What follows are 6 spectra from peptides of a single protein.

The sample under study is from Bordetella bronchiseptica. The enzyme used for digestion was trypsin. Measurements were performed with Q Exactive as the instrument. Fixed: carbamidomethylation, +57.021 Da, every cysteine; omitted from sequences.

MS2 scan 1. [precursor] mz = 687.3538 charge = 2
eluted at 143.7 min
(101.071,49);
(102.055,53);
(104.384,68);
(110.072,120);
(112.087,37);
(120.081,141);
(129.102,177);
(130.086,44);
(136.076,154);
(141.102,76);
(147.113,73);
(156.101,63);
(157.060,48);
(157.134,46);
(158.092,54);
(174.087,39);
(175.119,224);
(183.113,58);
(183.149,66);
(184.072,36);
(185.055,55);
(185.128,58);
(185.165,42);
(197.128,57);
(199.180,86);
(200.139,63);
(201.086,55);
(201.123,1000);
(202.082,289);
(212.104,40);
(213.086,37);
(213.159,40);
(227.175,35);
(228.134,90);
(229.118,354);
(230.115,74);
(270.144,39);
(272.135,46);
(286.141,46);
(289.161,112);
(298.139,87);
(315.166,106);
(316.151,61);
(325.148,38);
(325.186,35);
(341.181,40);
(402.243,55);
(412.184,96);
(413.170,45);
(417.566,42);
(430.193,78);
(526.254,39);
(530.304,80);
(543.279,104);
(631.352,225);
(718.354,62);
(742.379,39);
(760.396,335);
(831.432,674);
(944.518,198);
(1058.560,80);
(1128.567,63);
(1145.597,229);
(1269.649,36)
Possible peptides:
1. DISNLAETQLNR	99%
Marked peaks: 101.071: imm(Q), 102.055: imm(E), 112.087: imm(R-NH3), 157.134: LA-CO internal, 158.092: y1-NH3, 174.087: SN-CO internal, 175.119: y1, 184.072: SN-H2O internal, 185.128: LA internal, 200.139: NL-CO internal, 201.086: AE internal, 201.123: a2, 202.082: SN internal, 212.104: TQ-H2O internal, 228.134: NL internal, 229.118: b2, 230.115: TQ internal, 272.135: y2-NH3, 289.161: y2, 298.139: b3-H2O, 315.166: ISN internal, 316.151: b3, 402.243: y3, 412.184: b4-H2O, 413.170: b4-NH3, 430.193: b4, 526.254: b5-NH3, 530.304: y4, 543.279: b5, 631.352: y5, 742.379: y6-H2O, 760.396: y6, 831.432: y7, 944.518: y8, 1058.560: y9, 1128.567: y10-NH3, 1145.597: y10

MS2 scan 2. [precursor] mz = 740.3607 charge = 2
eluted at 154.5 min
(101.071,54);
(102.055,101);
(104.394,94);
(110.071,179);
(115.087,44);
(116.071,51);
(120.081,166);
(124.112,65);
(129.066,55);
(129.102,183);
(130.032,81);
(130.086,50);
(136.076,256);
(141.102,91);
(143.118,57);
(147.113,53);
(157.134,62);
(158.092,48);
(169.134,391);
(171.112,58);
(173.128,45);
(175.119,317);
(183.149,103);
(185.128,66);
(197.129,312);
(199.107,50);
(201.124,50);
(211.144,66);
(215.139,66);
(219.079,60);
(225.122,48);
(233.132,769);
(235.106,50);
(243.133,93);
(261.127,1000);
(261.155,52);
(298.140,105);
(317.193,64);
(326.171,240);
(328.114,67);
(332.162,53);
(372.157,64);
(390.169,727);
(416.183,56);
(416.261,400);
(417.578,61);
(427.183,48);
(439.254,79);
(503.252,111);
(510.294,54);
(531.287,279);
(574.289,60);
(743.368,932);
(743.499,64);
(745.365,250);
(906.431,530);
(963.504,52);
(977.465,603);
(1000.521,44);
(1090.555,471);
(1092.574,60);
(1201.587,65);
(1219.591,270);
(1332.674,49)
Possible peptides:
1. M(ox)LELAYPDDVAAR	99%
Marked peaks: 102.055: imm(E), 136.076: imm(Y), 143.118: VA-CO internal, 157.134: LA-CO internal, 158.092: y1-NH3, 171.112: VA internal, 175.119: y1, 185.128: LA internal, 197.129: b2-CH4SO, 215.139: LE-CO internal, 225.122: LE-H2O internal, 233.132: a2, 235.106: AY internal, 243.133: LE internal, 261.127: b2, 317.193: y3, 326.171: b3-CH4SO, 328.114: PDD internal, 332.162: AYP internal, 372.157: b3-H2O, 390.169: b3, 416.261: y4, 427.183: PDDV internal, 439.254: b4-CH4SO, 503.252: b4, 510.294: b5-CH4SO, 531.287: y5, 574.289: b5, 743.368: y7, 906.431: y8, 977.465: y9, 1090.555: y10, 1201.587: y11-H2O, 1219.591: y11, 1332.674: y12

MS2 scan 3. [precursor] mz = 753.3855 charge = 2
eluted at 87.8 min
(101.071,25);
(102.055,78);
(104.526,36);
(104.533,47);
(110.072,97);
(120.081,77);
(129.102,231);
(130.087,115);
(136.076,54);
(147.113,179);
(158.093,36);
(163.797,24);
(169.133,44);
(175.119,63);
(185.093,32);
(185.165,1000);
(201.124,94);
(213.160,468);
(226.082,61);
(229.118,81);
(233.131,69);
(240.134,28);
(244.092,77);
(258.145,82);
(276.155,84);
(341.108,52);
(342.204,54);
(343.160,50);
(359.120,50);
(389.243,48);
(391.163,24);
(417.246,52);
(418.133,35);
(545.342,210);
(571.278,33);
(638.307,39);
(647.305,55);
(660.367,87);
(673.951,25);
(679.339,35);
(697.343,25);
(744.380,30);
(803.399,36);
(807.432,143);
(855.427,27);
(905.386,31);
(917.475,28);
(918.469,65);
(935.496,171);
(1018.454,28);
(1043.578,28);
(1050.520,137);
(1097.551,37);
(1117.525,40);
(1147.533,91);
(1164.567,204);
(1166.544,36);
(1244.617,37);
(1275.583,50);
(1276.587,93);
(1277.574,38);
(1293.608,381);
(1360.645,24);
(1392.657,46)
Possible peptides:
1. IVENDQFDRIEK	99%
Marked peaks: 101.071: imm(Q), 102.055: imm(E), 120.081: imm(F), 129.102: y1-H2O, 130.087: y1-NH3, 147.113: y1, 185.165: a2, 201.124: VE-CO internal, 213.160: b2, 226.082: EN-H2O internal, 229.118: VE internal, 244.092: EN internal, 258.145: y2-H2O, 276.155: y2, 341.108: END-H2O internal, 342.204: b3, 343.160: VEN internal, 359.120: END internal, 389.243: y3, 391.163: DQF internal, 545.342: y4, 571.278: b5, 638.307: y10-H2O^2, 647.305: y10^2, 660.367: y5, 744.380: p-H2O^2, 807.432: y6, 917.475: y7-H2O, 918.469: y7-NH3, 935.496: y7, 1050.520: y8, 1117.525: b9, 1147.533: y9-NH3, 1164.567: y9, 1275.583: y10-H2O, 1276.587: y10-NH3, 1293.608: y10, 1392.657: y11

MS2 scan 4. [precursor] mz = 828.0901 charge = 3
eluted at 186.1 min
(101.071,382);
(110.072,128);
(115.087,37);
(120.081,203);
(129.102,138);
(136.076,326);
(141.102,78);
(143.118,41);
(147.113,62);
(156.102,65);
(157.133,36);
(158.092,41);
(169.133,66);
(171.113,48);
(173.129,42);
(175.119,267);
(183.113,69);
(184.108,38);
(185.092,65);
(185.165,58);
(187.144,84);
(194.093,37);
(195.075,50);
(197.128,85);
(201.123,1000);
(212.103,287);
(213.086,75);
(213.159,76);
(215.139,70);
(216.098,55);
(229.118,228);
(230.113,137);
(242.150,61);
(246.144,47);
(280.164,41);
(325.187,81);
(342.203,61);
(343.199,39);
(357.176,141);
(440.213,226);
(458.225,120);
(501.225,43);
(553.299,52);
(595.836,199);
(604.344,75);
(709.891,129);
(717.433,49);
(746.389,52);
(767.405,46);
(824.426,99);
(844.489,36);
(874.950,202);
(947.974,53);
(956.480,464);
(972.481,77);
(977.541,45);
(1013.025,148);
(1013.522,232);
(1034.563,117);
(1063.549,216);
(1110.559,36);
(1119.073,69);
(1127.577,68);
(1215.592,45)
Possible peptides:
1. DIQTLYTNDLDRGPYISQTLR	99%
Marked peaks: 101.071: imm(Q), 136.076: imm(Y), 158.092: y1-NH3, 175.119: y1, 187.144: TL-CO internal, 197.128: TL-H2O internal, 201.123: a2, 212.103: QT-H2O internal, 215.139: TL internal, 216.098: TN internal, 229.118: b2, 230.113: QT internal, 242.150: IQ internal, 325.187: IQT-H2O internal, 343.199: IQT internal, 357.176: b3, 440.213: b4-H2O, 458.225: b4, 553.299: b5-H2O, 595.836: y10^2, 604.344: y5, 709.891: y12^2, 767.405: y13^2, 824.426: y14^2, 874.950: y15^2, 947.974: y16-NH3^2, 956.480: y16^2, 977.541: y8, 1013.025: y17^2, 1013.522: y17^2 13C, 1034.563: y9, 1063.549: y18^2, 1119.073: y19-NH3^2, 1127.577: y19^2

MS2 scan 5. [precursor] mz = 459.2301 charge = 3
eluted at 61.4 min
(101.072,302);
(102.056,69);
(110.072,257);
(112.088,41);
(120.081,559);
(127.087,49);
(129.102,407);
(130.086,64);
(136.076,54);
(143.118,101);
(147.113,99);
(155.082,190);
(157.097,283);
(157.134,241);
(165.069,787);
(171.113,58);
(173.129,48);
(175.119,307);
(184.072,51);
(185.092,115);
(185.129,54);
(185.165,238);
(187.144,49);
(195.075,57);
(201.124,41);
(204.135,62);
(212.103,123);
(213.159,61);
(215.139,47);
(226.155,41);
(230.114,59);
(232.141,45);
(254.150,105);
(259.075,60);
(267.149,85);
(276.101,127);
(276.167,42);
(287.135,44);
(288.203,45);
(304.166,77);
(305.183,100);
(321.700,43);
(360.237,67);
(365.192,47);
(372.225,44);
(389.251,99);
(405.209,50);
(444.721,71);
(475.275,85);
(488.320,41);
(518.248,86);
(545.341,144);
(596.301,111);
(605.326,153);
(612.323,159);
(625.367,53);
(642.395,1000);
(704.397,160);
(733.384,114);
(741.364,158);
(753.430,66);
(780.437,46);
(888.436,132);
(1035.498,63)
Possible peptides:
1. SPGVFFEHDRGK	99%
Marked peaks: 102.056: imm(E), 110.072: imm(H), 112.088: imm(R-NH3), 120.081: imm(F), 129.102: y1-H2O, 130.086: y1-NH3, 147.113: y1, 157.097: a2, 185.092: b2, 204.135: y2, 254.150: PGV internal, 304.166: GVF internal, 360.237: y3, 444.721: y7^2, 596.301: y10^2, 612.323: y5, 741.364: y6, 888.436: y7, 1035.498: y8
Probably co-isolated: M(ox)QPGVTLR [z=2] - 175.119: y1, 276.101: b2, 288.203: y2, 389.251: y3, 488.320: y4, 545.341: y5, 642.395: y6

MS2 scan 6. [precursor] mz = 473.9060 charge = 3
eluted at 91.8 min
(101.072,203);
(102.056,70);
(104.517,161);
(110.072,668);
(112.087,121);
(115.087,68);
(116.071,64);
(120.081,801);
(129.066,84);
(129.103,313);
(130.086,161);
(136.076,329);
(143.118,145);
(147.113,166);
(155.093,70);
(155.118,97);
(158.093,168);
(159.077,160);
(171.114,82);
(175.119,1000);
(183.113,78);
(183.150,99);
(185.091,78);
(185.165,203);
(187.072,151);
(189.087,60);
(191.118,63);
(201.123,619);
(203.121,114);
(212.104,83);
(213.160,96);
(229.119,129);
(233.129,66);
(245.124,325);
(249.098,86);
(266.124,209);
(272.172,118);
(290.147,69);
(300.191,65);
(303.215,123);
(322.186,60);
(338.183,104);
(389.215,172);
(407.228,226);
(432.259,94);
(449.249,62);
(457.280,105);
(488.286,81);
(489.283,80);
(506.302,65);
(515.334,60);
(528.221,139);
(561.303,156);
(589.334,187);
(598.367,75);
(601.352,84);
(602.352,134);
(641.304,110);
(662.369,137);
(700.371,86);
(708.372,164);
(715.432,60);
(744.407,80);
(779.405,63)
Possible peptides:
1. HQFDLAFEEKR	99%
Marked peaks: 101.072: imm(Q), 102.056: imm(E), 110.072: imm(H), 112.087: imm(R-NH3), 120.081: imm(F), 158.093: y1-NH3, 175.119: y1, 249.098: b2-NH3, 266.124: b2, 303.215: y2, 432.259: y3, 528.221: b4, 561.303: y4, 641.304: b5, 708.372: y5, 779.405: y6

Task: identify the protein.
DNA-directed RNA polymerase subunit beta (rpoB, Q7WRD9).

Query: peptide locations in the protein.
SPGVFFEHDRGK (156-167), DIQTLYTNDLDRGPYISQTLR (337-357), DISNLAETQLNR (859-870), IVENDQFDRIEK (972-983), HQFDLAFEEKR (1042-1052), MLELAYPDDVAAR (1216-1228).

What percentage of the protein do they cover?
81/1370 residues (6%).